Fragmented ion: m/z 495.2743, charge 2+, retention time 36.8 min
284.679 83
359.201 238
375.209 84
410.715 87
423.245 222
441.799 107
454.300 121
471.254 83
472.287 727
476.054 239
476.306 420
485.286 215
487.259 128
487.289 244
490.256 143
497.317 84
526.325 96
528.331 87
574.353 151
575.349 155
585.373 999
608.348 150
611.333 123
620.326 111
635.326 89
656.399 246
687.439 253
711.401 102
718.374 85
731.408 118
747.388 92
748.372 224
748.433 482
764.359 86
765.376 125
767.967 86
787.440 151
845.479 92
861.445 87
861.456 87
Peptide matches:
1) SGPYLISPR [50%]
2) SGPYLLSPR [50%]
Mass alone cannot separate the I and L versions.
Neutral mass: 988.534 Da
Annotation, taking the likeliest candidate: {"y5-NH3++": 284.679, "y3+": 359.201, "y7++": 423.245, "y4+": 472.287, "int(PYLI)": 487.289, "y5+": 585.373, "b7+": 718.374, "y6-NH3+": 731.408, "y6+": 748.433, "y7+": 845.479}

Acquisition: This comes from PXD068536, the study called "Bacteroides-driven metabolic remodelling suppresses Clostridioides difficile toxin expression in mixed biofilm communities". Derived from Phocaeicola dorei CL02T00C15. The sample: strain: CL02T00C15; medium: SAB+ broth. Enzyme used for proteolysis: trypsin. Spectrometer: timsTOF Pro.